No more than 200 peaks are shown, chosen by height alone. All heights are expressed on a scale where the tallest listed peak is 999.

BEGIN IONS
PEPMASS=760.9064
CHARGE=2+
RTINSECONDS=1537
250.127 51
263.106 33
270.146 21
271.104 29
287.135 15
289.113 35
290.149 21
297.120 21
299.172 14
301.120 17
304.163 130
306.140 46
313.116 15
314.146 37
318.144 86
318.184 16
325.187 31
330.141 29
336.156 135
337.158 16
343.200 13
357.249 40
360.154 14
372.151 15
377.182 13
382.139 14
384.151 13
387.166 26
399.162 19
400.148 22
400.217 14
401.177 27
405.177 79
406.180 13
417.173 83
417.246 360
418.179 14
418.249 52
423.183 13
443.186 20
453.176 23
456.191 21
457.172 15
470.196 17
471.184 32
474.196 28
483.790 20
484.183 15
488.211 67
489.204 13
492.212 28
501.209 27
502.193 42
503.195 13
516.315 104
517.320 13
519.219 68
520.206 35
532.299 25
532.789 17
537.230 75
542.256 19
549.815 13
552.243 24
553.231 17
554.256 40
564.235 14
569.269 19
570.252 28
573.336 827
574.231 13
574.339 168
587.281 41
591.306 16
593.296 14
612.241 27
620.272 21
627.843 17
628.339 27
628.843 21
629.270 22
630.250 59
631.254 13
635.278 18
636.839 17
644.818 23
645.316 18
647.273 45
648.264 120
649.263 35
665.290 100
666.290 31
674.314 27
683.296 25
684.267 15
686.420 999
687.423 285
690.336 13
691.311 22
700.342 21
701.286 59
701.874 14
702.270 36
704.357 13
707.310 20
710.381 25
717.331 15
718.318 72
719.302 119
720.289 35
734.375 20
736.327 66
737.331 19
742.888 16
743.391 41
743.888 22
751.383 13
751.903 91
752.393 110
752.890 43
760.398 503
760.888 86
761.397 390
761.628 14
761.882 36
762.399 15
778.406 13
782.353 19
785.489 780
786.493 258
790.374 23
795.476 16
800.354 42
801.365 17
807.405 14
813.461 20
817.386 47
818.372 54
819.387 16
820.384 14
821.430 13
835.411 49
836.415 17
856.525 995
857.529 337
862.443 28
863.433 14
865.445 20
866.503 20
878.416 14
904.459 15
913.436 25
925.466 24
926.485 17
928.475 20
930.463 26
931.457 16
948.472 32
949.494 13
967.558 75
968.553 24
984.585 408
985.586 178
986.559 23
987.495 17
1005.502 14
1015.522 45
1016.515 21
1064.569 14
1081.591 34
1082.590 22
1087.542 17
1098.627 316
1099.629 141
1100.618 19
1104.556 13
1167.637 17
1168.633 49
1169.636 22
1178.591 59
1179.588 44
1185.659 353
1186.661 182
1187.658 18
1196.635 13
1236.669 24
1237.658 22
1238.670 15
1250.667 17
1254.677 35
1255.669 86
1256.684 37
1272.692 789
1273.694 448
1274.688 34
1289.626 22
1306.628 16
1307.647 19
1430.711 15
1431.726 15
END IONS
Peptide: TFSSNQAVLGVIER
ID confidence: 0.99
Mods: none; Monoisotopic mass: 1519.7995 Da; Matched intensity: 74%; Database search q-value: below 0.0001; Residues the ladder does not order: E13-R14
Assigned peaks:
mz,ion
686.420,y6
856.525,y8
573.336,y5
1272.692,y12
785.489,y7
1273.694,y12 iso1
984.585,y9
417.246,y3
1185.659,y11
857.529,y8 iso1
1098.627,y10
687.423,y6 iso1
786.493,y7 iso1
1186.661,y11 iso1
985.586,y9 iso1
574.339,y5 iso1
1099.629,y10 iso1
336.156,b3
304.163,y2
648.264,b6-NH3
719.302,b7-NH3
752.393,parent-NH3++
516.315,y4
665.290,b6
751.903,parent-H2O++
1255.669,y12-NH3
318.144,b3-H2O
417.173,internal SSNQ
405.177,b4-H2O
537.230,b5
967.558,y9-NH3
718.318,b7-H2O
519.219,b5-H2O
736.327,b7
818.372,b8-NH3
418.249,y3 iso1
1168.633,y11-NH3
817.386,b8-H2O
647.273,b6-H2O
752.890,parent-NH3++ iso1
314.146,internal NQA
520.206,b5-NH3
649.263,b6-NH3 iso1
1254.677,y12-H2O
289.113,internal SSN
1274.688,y12 iso2
1081.591,y10-NH3
948.472,b9
666.290,b6 iso1
271.104,internal SSN-H2O
330.141,internal SNQ
628.339,y12-NH3++
401.177,internal SNQA
930.463,b9-H2O
710.381,y13++
968.553,y9-NH3 iso1
1169.636,y11-NH3 iso1
1082.590,y10-NH3 iso1
628.843,y12-NH3++ iso1
483.790,y9-H2O++
737.331,b7 iso1
1187.658,y11 iso2
987.495,b10-H2O
1087.542,b11-NH3
627.843,y12-H2O++
337.158,b3 iso1
287.135,y2-NH3
299.172,internal QAV
1005.502,b10
418.179,internal SSNQ iso1
701.874,y13-NH3++
400.217,y3-NH3
517.320,y4 iso1
406.180,b4-H2O iso1
549.815,y10++
423.183,b4

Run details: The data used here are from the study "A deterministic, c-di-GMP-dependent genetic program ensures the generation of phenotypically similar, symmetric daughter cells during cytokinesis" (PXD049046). The sample material stems from Myxococcus xanthus. Proteins were cut into peptides with trypsin. Fragment spectra were generated by HCD and measured on Orbitrap Exploris 480.